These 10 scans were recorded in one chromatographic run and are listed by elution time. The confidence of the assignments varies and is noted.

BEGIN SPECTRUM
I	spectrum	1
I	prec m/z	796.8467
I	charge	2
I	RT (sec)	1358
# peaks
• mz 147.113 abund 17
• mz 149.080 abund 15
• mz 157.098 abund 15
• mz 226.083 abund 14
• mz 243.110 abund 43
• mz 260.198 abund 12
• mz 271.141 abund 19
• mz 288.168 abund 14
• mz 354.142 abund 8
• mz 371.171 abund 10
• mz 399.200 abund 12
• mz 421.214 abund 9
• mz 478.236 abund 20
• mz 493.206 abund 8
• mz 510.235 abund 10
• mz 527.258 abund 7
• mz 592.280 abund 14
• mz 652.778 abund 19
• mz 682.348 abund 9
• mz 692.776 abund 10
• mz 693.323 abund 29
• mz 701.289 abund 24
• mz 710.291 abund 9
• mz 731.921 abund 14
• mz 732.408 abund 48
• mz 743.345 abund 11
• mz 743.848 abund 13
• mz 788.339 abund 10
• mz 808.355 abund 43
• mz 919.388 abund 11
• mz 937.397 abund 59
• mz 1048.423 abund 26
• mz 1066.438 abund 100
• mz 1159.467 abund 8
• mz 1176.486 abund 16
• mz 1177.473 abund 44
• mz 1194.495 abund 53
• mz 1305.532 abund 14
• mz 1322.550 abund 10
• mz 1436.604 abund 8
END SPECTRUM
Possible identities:
  GVNQQEEDTNGC[+58.0055]LK [0.90]
Protein: Alpha-2-macroglobulin-P (A2m, Q6GQT1)
Fragment assignments: 147.113 is y1, 157.098 is b2, 243.110 is internal NQ, 260.198 is y2, 271.141 is b3, 371.171 is internal NQQ, 399.200 is b4, 421.214 is y3, 478.236 is y4, 510.235 is b5-NH3, 527.258 is b5, 592.280 is y5, 652.778 is y11-H2O++, 693.323 is y6, 710.291 is y12-NH3++, 788.339 is precursor-NH3++, 808.355 is y7, 919.388 is y8-H2O, 937.397 is y8, 1048.423 is y9-H2O, 1066.438 is y9, 1176.486 is y10-H2O, 1177.473 is y10-NH3, 1194.495 is y10, 1305.532 is y11-NH3, 1322.550 is y11, 1436.604 is y12

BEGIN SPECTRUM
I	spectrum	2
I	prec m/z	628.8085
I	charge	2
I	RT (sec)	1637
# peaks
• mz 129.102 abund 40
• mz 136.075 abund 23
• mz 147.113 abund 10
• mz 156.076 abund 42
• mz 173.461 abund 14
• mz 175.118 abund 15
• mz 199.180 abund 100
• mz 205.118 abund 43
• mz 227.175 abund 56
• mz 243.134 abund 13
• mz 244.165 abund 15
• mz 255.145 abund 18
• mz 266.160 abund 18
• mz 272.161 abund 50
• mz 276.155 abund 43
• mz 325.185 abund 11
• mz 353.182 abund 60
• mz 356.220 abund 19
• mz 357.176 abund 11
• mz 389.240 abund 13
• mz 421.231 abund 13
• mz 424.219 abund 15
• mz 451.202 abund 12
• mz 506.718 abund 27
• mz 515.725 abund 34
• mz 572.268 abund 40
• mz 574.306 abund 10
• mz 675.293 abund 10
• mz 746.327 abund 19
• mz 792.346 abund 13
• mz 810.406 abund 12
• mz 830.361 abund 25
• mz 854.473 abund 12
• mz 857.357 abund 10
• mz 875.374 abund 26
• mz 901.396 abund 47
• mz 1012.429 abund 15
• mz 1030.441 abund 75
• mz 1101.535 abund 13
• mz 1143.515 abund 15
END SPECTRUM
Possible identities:
  LLEAC[+58.0055]TFHKH [0.90]
Protein: Serotransferrin (Tf, Q921I1)
Fragment assignments: 156.076 is y1, 199.180 is a2, 227.175 is b2, 243.134 is internal LE, 266.160 is y2-H2O, 356.220 is b3, 421.231 is y3, 451.202 is y7++, 506.718 is y8-H2O++, 515.725 is y8++, 572.268 is y9++, 830.361 is y6, 901.396 is y7, 1012.429 is y8-H2O, 1030.441 is y8, 1101.535 is b9, 1143.515 is y9

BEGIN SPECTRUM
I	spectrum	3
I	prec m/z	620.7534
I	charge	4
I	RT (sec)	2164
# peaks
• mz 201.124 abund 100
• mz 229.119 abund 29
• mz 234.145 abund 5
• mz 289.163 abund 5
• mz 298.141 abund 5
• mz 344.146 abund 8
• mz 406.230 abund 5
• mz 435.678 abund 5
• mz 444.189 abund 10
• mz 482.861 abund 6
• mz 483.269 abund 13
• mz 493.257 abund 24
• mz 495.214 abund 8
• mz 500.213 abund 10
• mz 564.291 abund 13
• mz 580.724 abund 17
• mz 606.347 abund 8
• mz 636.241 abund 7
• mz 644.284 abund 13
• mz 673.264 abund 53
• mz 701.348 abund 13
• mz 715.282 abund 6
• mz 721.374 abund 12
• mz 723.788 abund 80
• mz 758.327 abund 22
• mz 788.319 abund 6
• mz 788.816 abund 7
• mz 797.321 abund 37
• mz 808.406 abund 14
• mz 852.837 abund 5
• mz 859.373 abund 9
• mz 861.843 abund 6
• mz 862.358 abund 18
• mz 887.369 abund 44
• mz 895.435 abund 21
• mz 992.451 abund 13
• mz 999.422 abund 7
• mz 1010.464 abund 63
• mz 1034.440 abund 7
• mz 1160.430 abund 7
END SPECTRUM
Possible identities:
  ARGPTC[+58.0055]NEFTGQC[+58.0055]HC[+58.0055]HAGFGGR [0.90]
Protein: Laminin subunit beta-2 (Lamb2, Q61292)
Fragment assignments: 289.163 is y3, 435.678 is b8-NH3++, 444.189 is b8++, 482.861 is y13+++, 483.269 is b5, 493.257 is y5, 500.213 is y9++, 564.291 is y6, 580.724 is y10++, 636.241 is y11-NH3++, 644.284 is b6, 673.264 is y12++, 701.348 is y7, 723.788 is y13++, 758.327 is b7, 788.319 is y14-H2O++, 788.816 is y14-NH3++, 797.321 is y14++, 852.837 is y15-H2O++, 859.373 is a8, 861.843 is y15++, 862.358 is y8, 887.369 is b8, 999.422 is y9, 1034.440 is b9, 1160.430 is y10

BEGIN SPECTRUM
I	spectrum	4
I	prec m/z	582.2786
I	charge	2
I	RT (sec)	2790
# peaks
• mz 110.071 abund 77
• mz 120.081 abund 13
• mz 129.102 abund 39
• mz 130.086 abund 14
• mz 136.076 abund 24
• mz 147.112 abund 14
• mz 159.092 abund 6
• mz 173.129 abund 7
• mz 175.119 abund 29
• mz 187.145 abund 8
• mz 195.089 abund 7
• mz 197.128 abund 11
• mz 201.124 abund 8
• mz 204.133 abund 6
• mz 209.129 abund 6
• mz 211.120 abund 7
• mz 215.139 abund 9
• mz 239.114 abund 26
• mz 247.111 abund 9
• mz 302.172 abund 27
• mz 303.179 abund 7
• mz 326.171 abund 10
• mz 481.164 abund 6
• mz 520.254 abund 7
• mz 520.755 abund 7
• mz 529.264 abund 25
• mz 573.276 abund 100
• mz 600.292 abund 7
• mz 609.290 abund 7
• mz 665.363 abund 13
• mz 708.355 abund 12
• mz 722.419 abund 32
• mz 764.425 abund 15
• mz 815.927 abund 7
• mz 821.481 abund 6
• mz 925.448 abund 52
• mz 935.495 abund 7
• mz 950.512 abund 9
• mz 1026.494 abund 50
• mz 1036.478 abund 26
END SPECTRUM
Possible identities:
  HTC[+58.0055]VTFLER [0.90]
Protein: Bone morphogenetic protein 1 (Bmp1, P98063)
Fragment assignments: 110.071 is H immonium, 120.081 is F immonium, 173.129 is internal VT-CO, 175.119 is y1, 201.124 is internal VT, 211.120 is a2, 239.114 is b2, 573.276 is precursor-H2O++, 665.363 is y5, 764.425 is y6, 925.448 is y7, 1026.494 is y8

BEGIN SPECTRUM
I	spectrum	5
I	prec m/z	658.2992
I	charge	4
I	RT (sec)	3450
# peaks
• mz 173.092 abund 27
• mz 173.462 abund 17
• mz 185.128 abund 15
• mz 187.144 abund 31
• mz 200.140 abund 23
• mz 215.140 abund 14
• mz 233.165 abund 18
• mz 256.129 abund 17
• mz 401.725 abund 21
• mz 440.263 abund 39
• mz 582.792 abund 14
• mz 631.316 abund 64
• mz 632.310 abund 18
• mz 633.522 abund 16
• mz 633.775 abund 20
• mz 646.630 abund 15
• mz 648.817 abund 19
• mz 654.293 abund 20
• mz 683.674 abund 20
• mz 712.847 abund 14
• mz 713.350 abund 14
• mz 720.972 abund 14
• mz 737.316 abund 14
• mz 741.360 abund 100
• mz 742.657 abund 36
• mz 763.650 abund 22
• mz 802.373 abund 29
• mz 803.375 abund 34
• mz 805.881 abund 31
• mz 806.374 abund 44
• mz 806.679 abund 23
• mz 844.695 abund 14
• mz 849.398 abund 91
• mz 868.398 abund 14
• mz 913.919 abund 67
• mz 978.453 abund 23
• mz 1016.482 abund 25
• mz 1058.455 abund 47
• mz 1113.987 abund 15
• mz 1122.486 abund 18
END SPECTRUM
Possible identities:
  TATLQC[+58.0055]QESEGYPRPHYSWYR [0.90]
Protein: Junctional adhesion molecule C (Jam3, Q9D8B7)
Fragment assignments: 173.092 is b2, 187.144 is internal TL-CO, 215.140 is internal TL, 256.129 is b3-H2O, 582.792 is y8++, 631.316 is y9++, 712.847 is y10++, 713.350 is y10++ M+1, 741.360 is y11++, 805.881 is y12++, 806.374 is y12++ M+1, 849.398 is y13++, 913.919 is y14++, 1058.455 is y16++, 1122.486 is y17++

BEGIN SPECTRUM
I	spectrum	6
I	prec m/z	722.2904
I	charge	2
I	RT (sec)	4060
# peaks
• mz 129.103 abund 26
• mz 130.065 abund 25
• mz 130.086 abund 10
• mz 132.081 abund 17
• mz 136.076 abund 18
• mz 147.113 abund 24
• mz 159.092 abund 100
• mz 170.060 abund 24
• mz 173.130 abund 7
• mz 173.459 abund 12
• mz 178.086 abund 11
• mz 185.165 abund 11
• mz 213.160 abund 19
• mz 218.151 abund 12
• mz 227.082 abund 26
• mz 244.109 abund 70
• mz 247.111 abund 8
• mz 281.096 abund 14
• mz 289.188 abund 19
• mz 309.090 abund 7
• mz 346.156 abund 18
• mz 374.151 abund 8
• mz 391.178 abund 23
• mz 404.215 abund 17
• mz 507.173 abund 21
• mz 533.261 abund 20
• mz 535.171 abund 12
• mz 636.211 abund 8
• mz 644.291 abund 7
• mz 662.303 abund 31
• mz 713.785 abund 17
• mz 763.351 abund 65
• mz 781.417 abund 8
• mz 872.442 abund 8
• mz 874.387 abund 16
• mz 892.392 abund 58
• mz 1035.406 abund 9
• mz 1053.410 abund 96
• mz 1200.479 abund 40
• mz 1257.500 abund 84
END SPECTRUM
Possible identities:
  WGFC[+58.0055]ETEEDAAK [0.90]
Protein: Protein sel-1 homolog 1 (Sel1l, Q9Z2G6)
Fragment assignments: 129.103 is y1-H2O, 130.086 is y1-NH3, 147.113 is y1, 159.092 is W immonium, 218.151 is y2, 244.109 is b2, 281.096 is internal FC[+58.0055]-CO, 289.188 is y3, 309.090 is internal FC[+58.0055], 391.178 is b3, 404.215 is y4, 533.261 is y5, 644.291 is y6-H2O, 662.303 is y6, 713.785 is precursor-NH3++, 763.351 is y7, 874.387 is y8-H2O, 892.392 is y8, 1035.406 is y9-H2O, 1053.410 is y9, 1200.479 is y10, 1257.500 is y11

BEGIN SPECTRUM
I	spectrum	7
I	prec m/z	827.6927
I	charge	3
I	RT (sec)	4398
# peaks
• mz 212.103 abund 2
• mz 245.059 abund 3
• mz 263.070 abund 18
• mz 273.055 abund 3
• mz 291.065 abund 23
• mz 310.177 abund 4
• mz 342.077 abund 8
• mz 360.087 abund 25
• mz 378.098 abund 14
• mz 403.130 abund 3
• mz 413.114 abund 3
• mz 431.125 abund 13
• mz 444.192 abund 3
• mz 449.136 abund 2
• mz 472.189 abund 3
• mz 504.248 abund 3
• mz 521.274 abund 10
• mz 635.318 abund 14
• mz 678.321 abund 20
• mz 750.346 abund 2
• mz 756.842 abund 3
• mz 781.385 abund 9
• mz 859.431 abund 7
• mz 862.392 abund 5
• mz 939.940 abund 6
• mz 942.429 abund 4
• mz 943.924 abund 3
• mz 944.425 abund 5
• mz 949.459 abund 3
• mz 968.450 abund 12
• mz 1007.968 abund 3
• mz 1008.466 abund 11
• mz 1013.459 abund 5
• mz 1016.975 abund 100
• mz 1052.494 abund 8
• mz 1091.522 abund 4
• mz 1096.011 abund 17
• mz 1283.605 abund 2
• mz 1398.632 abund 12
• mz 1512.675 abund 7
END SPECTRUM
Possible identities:
  C[+58.0055]ESAPGC[+58.0055]GVWQRPMIDNPNYK [0.90]
Protein: Calnexin (Canx, P35564)
Fragment assignments: 212.103 is internal NP, 263.070 is a2, 273.055 is b2-H2O, 291.065 is b2, 310.177 is y2, 360.087 is b3-H2O, 378.098 is b3, 431.125 is b4-H2O, 449.136 is b4, 472.189 is internal PGC[+58.0055]GV, 504.248 is y4-NH3, 521.274 is y4, 635.318 is y5, 750.346 is y6, 781.385 is y12++, 859.431 is y14++, 939.940 is y15++, 968.450 is y16++, 1007.968 is y17-H2O++, 1008.466 is y17-NH3++, 1016.975 is y17++, 1052.494 is y18++, 1091.522 is y9, 1096.011 is y19++

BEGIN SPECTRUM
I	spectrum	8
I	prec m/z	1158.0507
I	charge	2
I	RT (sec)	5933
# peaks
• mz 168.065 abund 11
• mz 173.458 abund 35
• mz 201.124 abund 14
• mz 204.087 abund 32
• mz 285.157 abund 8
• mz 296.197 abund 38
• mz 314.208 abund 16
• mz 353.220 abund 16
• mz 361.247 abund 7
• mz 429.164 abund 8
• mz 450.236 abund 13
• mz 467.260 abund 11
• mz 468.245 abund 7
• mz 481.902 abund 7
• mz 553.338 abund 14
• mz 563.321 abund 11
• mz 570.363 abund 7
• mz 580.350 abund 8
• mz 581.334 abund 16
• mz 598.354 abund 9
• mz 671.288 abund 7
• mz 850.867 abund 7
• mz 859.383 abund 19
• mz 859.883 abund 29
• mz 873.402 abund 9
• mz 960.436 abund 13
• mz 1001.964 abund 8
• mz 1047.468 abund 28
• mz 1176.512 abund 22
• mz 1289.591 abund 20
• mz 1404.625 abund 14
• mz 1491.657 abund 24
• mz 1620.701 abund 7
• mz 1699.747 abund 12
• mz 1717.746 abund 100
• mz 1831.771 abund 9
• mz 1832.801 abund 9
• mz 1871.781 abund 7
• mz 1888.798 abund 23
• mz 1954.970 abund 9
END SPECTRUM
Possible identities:
  ISILGNPESDLESSC[+58.0055]STYTLK [0.90]
Protein: Adhesion G protein-coupled receptor F5 (Adgrf5, G5E8Q8)
Fragment assignments: 201.124 is b2, 285.157 is internal LGN, 296.197 is b3-H2O, 314.208 is b3, 361.247 is y3, 429.164 is internal PESD, 570.363 is a6, 580.350 is b6-H2O, 581.334 is b6-NH3, 598.354 is b6, 671.288 is internal PESDLE, 850.867 is y15-NH3++, 859.383 is y15++, 859.883 is y15++ M+1, 873.402 is y7, 960.436 is y8, 1047.468 is y9, 1176.512 is y10, 1289.591 is y11, 1404.625 is y12, 1491.657 is y13, 1620.701 is y14, 1699.747 is y15-H2O, 1717.746 is y15, 1831.771 is y16, 1832.801 is y16 M+1, 1871.781 is y17-NH3, 1888.798 is y17

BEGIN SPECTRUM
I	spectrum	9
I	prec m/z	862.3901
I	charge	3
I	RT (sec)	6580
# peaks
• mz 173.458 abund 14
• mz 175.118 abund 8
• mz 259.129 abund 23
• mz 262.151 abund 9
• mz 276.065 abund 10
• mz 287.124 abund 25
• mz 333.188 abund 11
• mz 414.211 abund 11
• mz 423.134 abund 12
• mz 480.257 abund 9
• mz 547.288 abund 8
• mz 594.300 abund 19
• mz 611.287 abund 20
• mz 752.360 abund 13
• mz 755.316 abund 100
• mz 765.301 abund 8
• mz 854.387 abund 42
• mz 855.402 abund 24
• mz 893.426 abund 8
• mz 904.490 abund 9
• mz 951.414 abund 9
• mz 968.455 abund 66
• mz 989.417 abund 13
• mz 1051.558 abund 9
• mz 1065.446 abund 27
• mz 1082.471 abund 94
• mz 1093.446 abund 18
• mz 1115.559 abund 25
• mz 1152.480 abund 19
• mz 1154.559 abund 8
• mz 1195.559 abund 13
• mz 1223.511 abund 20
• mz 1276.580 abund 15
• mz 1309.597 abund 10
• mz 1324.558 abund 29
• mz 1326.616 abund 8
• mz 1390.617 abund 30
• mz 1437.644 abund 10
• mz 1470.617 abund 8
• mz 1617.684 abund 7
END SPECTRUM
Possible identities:
  KFSTM[+15.9949]PFLFC[+58.0055]NINNVC[+58.0055]NFASR [0.90]
Protein: Collagen alpha-1(IV) chain (Col4a1, P02463)
Fragment assignments: 175.118 is y1, 262.151 is y2, 276.065 is internal C[+58.0055]N, 333.188 is y3, 423.134 is internal FC[+58.0055]N, 480.257 is y4, 547.288 is b5-CH4SO, 594.300 is y5, 611.287 is b5, 752.360 is b12++, 755.316 is y6, 854.387 is y7, 855.402 is b7, 904.490 is b8-CH4SO, 951.414 is y8-NH3, 1051.558 is b9-CH4SO, 1065.446 is y9-NH3, 1082.471 is y9, 1115.559 is b9, 1195.559 is y10, 1276.580 is b10, 1309.597 is y11, 1326.616 is b11-CH4SO, 1390.617 is b11, 1470.617 is y12

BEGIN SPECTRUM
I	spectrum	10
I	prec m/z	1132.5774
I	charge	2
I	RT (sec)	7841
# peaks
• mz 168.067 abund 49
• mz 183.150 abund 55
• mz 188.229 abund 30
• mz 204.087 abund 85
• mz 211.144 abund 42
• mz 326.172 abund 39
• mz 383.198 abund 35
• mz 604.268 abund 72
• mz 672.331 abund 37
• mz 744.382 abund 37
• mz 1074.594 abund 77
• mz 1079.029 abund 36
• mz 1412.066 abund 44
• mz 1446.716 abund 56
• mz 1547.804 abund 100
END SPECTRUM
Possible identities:
  FEQQALTGDSLPSLVC[+58.0055]VITGK [0.60]
  none of these [0.40]
Fragment assignments: 604.268 is b5, 1074.594 is y10, 1446.716 is y14, 1547.804 is y15

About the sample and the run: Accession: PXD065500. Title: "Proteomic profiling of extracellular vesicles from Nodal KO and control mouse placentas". The sample was prepared from Mus musculus. Sample conditions: material: placental extracellular vesicles; time: embryonic day 10.5; extract: size exclusion chromatography EVs, gel band. Cleaved with trypsin. Instrument = Orbitrap Fusion.